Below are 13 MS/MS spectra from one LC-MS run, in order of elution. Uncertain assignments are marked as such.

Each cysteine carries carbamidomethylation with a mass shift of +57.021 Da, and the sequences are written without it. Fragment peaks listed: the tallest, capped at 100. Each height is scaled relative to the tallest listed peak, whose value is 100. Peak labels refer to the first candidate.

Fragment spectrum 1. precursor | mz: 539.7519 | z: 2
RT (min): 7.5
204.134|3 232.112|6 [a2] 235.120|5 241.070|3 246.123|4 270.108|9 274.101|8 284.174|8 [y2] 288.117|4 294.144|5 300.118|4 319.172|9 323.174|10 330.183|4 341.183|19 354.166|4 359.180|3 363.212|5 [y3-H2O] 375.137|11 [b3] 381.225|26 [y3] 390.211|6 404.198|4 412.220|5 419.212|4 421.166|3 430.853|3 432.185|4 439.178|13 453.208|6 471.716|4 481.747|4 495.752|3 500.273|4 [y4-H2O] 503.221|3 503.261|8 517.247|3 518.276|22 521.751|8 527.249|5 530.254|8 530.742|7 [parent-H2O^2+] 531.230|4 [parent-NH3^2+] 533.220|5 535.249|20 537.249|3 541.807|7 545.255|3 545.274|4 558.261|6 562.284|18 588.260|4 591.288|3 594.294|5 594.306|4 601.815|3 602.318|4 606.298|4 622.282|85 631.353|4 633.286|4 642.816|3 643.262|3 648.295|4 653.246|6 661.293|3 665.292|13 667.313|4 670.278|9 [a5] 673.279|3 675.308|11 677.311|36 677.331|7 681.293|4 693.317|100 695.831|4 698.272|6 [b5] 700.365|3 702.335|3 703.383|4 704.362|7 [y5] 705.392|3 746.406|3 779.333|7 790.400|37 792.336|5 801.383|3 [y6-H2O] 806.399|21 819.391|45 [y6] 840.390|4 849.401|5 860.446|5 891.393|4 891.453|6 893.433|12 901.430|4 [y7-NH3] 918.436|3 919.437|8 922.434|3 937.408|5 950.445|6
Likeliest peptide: CVDWHPHK
Probability: 0.75

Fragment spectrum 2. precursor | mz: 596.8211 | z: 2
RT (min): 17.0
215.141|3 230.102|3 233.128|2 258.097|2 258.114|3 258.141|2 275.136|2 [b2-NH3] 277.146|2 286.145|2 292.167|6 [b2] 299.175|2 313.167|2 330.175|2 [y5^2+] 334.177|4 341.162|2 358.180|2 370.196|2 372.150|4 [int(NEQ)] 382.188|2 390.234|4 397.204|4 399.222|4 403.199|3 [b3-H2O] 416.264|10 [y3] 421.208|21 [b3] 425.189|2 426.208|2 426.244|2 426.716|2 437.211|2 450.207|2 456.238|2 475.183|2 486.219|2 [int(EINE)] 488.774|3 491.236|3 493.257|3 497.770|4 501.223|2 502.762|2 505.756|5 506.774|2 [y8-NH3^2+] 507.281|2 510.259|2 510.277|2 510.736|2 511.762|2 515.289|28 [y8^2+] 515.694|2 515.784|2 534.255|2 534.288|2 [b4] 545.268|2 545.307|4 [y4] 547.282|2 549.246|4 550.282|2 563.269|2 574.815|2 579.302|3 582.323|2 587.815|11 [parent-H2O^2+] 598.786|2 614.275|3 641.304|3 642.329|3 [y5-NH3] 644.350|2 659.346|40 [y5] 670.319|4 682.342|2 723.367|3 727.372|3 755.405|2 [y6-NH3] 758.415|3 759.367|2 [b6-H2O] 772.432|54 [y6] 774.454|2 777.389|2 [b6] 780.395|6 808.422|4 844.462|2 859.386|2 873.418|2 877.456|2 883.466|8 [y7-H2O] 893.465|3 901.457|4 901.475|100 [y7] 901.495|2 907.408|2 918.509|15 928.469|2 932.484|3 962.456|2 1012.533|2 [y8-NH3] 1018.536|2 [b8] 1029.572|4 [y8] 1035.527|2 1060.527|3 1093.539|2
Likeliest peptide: YKEINEQLR
Probability: 0.85
Other contenders: YKELNEQLR (0.10)
Mods: none | Molecular formula: C52H85N15O17 | Residues whose order the peaks leave open: Q7-L8

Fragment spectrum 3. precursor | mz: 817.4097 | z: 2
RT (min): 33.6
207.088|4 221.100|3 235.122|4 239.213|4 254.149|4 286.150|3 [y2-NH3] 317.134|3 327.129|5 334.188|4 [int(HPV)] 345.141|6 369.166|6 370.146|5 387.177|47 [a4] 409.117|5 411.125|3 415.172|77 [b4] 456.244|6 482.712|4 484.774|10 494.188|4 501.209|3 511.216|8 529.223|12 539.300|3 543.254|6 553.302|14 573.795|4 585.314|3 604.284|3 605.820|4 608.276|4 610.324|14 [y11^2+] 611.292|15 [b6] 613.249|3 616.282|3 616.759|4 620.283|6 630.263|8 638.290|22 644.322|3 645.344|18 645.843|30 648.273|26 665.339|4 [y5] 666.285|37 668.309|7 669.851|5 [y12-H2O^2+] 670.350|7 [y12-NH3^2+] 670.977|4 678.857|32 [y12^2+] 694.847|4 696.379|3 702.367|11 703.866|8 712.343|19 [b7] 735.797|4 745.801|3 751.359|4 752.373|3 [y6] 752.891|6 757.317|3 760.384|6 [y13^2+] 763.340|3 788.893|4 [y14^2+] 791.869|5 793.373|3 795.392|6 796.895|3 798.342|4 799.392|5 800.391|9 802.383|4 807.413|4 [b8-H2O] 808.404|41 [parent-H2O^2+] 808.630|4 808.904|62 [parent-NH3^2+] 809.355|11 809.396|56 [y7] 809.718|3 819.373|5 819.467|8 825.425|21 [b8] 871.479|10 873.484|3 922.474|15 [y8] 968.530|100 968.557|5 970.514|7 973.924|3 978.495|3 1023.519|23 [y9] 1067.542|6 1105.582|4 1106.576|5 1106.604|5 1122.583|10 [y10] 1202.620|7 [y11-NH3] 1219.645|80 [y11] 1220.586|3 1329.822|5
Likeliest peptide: GGYHPVTIGSTFNQR
Probability: 0.99
Mods: none | Molecular formula: C72H108N22O22 | Residues whose order the peaks leave open: T11-R15

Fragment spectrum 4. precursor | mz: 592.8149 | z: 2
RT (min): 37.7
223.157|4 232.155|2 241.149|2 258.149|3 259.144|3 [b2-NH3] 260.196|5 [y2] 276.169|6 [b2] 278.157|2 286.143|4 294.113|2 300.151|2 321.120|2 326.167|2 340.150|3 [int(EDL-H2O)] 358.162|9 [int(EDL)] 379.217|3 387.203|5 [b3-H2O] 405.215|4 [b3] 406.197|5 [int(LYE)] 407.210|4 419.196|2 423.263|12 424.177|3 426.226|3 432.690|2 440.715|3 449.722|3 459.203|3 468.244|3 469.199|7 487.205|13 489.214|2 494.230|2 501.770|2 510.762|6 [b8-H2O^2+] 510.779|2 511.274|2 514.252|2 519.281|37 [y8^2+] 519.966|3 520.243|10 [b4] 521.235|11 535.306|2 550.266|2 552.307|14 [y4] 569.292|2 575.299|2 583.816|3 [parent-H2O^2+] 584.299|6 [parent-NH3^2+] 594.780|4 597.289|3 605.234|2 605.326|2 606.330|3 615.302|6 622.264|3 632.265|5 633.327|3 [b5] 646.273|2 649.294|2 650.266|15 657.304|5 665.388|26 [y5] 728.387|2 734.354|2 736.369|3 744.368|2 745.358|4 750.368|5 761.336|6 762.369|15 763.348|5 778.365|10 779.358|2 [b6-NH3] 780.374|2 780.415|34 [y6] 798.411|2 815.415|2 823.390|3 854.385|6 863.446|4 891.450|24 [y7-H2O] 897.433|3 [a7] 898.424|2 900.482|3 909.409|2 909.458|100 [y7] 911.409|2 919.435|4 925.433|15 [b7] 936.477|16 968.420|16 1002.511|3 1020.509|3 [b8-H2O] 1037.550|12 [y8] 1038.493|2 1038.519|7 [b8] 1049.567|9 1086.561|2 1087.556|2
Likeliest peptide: FKEDLYELK
Probability: 0.70

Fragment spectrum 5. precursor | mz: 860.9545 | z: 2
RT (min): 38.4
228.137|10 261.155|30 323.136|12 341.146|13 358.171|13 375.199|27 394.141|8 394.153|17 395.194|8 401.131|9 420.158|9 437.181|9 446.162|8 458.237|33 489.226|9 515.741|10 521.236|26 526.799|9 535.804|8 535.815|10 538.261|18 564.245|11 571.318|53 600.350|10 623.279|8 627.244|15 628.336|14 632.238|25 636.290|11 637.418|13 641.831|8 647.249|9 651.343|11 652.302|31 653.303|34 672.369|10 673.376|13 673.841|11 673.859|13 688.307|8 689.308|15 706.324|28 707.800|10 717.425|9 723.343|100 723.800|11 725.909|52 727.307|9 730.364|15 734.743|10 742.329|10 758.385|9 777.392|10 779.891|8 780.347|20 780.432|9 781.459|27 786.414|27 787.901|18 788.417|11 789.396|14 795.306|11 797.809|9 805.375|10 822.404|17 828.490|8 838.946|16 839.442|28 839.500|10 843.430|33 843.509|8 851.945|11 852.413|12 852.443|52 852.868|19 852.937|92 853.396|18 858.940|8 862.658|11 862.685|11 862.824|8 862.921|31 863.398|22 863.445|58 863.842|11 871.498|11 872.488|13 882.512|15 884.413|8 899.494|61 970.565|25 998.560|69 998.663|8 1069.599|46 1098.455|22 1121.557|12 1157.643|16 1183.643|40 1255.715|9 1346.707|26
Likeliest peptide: unidentified

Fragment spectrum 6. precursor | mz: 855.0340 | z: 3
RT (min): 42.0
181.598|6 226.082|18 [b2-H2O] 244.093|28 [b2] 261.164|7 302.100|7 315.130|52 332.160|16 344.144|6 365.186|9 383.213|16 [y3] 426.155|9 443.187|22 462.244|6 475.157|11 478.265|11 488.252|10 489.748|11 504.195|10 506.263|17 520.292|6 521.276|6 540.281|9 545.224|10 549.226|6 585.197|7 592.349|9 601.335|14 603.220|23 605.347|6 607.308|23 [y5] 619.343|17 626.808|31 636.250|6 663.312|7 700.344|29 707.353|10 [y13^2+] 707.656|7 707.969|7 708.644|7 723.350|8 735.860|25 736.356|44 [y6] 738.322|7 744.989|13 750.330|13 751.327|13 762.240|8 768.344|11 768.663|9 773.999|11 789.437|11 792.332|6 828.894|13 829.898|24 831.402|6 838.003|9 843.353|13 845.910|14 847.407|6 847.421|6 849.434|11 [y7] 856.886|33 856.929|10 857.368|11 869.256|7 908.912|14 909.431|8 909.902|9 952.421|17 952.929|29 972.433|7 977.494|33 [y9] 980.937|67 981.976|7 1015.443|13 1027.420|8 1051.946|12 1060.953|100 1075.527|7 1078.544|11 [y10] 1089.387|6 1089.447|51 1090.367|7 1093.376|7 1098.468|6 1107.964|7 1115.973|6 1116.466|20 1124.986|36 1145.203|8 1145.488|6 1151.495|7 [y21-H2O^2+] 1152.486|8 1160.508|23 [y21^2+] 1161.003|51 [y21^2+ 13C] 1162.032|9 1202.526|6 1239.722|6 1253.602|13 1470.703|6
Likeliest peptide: DQGQCGSCWAFSTTGALESHHAR
Probability: 0.90
Mods: only the fixed ones | Molecular formula: C105H155N35O37S2 | Residues whose order the peaks leave open: D1-Q2, G3-A10, F11-T13, G15-A16, S19-H20, H21-R23

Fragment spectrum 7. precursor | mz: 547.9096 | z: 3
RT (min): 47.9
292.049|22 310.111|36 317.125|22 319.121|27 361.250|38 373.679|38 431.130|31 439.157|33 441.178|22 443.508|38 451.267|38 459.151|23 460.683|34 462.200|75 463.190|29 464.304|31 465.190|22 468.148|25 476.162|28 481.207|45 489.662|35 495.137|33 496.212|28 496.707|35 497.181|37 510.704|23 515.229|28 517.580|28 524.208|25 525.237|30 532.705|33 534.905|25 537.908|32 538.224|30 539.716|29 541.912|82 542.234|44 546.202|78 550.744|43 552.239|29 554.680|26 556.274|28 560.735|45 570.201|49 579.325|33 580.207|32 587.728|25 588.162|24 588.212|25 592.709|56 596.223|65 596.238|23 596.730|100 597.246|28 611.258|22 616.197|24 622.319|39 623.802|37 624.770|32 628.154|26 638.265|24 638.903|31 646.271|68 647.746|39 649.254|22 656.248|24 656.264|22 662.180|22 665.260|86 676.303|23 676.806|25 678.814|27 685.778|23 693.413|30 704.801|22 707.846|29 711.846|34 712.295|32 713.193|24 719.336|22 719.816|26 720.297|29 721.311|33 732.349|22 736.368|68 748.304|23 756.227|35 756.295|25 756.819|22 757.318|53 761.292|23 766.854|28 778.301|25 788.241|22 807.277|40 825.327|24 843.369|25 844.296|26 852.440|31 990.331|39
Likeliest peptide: no confident match

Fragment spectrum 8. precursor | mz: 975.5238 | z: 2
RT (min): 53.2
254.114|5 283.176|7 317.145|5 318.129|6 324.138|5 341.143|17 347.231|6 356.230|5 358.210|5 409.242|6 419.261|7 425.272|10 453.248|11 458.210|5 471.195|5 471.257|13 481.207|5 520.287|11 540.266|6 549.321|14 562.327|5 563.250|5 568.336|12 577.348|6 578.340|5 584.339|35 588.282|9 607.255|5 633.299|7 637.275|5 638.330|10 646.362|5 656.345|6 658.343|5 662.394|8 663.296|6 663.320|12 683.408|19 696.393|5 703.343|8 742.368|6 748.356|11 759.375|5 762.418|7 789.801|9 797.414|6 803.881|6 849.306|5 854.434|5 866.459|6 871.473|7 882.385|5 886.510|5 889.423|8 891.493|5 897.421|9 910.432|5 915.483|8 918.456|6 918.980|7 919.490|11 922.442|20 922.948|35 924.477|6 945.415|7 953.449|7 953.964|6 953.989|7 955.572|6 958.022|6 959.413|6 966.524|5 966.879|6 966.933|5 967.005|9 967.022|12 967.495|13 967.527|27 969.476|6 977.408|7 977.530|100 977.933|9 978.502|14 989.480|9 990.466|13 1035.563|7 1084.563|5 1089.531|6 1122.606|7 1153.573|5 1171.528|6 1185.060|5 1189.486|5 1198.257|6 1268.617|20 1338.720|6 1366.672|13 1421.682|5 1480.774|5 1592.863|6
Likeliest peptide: unknown

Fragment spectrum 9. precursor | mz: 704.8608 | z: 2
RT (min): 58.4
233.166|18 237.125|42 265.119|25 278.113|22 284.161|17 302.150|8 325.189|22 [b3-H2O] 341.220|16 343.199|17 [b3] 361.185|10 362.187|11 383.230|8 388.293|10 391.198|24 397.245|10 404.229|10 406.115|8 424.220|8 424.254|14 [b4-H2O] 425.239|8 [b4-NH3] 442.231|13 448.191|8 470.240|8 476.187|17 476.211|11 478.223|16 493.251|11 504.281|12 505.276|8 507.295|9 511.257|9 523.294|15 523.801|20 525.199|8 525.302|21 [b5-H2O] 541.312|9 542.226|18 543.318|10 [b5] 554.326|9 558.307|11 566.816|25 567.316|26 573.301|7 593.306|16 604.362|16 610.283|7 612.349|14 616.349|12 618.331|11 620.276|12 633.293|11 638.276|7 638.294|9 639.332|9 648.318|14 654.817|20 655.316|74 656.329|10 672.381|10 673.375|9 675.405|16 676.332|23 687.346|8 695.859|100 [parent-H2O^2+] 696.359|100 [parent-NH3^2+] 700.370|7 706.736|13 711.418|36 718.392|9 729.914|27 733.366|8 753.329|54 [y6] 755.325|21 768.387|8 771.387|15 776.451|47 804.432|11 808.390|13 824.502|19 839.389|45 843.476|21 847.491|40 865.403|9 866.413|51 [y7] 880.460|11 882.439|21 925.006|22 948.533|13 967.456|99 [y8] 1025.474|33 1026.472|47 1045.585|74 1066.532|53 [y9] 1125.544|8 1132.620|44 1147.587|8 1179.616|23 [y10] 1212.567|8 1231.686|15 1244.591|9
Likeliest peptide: QTIVTLCDSIMK
Probability: 0.95
Mods: only the fixed ones | Molecular formula: C59H105N15O20S2 | Source protein: NOC3-like protein (B2ZF82) | Residues whose order the peaks leave open: Q1-T2, C7-K12
Likely co-fragmented peptide: TYYNILNVSPTATASEIKK (3+), giving 265.119 (b2), 388.293 (y3), 542.226 (b4), 675.405 (y6), 776.451 (y7), 847.491 (y8), 882.439 (b7), 948.533 (y9), 1132.620 (y11), 1231.686 (y12)

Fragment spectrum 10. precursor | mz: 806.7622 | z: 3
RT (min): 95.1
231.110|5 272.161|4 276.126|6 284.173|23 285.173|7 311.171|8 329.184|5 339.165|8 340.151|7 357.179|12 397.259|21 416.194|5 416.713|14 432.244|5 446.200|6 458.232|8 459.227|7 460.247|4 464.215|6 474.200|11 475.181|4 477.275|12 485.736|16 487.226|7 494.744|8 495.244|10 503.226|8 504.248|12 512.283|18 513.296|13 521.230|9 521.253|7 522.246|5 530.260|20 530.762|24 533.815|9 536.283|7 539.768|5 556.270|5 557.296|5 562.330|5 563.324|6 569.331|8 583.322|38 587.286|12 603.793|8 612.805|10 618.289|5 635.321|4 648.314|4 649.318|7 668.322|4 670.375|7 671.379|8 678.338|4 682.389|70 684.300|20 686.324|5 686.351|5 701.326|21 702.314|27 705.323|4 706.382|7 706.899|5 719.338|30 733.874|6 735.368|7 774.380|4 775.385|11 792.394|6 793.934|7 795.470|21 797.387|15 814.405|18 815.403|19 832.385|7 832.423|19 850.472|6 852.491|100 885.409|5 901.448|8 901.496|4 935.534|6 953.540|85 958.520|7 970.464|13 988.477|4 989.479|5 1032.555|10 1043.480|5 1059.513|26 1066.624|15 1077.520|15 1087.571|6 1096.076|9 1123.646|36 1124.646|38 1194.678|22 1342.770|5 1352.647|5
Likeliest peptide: unidentified

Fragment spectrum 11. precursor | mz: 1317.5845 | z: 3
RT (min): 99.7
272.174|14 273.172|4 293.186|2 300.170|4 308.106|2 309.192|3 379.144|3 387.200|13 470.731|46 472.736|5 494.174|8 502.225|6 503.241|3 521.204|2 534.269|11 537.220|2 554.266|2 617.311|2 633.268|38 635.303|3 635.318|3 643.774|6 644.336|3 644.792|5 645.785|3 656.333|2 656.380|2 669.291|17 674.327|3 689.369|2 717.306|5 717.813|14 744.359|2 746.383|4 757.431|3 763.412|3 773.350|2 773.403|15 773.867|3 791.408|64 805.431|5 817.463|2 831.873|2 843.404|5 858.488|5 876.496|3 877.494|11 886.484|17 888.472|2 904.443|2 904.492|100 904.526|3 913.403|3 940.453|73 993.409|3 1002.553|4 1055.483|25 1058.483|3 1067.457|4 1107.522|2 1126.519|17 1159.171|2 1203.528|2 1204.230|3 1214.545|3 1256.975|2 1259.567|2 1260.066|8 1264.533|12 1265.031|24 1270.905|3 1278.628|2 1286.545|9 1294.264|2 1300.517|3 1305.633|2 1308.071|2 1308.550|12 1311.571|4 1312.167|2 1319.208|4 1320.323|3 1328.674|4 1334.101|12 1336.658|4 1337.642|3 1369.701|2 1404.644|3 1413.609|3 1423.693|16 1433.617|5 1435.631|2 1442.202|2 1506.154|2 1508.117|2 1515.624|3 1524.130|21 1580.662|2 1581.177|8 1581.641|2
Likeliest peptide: unidentified

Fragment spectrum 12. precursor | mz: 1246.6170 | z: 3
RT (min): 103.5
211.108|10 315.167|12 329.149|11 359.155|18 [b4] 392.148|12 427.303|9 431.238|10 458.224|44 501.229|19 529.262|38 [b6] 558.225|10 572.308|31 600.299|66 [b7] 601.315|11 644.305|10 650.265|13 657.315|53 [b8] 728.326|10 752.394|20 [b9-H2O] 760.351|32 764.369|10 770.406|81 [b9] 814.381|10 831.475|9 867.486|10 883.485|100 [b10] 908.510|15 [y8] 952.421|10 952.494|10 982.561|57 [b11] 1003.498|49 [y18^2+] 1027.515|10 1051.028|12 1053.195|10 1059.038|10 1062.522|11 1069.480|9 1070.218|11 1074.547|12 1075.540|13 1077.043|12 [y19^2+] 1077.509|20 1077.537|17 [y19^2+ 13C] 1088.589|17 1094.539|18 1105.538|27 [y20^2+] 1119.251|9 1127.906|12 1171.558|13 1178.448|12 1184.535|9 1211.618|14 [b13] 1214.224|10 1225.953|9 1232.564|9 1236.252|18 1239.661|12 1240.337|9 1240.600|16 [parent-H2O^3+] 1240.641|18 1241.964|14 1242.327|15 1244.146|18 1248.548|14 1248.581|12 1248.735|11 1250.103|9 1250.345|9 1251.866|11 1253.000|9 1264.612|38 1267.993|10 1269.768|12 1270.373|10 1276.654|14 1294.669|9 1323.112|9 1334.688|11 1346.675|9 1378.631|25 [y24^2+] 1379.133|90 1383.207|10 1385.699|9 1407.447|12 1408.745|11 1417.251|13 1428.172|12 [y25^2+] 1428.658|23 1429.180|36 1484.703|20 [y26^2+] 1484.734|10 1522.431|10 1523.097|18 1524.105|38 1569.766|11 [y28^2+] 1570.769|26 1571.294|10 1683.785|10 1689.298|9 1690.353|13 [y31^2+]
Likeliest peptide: GSDVIGAGLLVNDWMGFCGLDTTAHEISVIESVFK
Probability: 0.50
Other contenders: GSDVVAAGLLVNDWMGFCGLDTTAHEISVIESVFK (0.40)

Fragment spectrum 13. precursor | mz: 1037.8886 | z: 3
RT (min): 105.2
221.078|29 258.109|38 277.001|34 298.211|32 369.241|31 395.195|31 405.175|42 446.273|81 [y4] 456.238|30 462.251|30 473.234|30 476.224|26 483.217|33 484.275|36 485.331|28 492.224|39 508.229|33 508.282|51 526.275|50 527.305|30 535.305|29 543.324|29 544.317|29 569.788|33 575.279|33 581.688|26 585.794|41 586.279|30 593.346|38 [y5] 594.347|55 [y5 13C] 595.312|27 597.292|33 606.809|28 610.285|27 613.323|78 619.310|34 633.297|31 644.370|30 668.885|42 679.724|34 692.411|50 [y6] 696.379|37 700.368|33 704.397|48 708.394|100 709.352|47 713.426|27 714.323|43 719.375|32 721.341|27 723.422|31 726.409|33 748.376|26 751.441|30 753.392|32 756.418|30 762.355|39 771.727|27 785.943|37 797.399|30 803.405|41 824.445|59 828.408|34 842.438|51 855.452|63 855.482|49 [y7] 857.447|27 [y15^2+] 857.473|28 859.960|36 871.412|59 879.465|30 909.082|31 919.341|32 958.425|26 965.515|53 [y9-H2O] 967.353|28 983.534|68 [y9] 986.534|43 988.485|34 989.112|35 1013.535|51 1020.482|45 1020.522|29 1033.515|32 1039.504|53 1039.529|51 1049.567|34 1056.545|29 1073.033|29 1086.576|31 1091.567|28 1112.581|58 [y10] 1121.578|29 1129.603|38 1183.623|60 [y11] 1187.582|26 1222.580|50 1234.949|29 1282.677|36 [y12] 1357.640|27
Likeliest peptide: VALITGGSDGIGLATAQRFVAEGAYVFITGR as its M+1 isotope
Probability: 0.75
Other contenders: TALITGGSDGIGLATAIQFVIEGAYVFITGR (0.15)

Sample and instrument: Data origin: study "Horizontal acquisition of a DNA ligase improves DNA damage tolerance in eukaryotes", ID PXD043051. The sample was taken from Adineta vaga. Sample details: material: whole animal soluble protein extract. The digestion used trypsin. These spectra were measured on timsTOF Pro.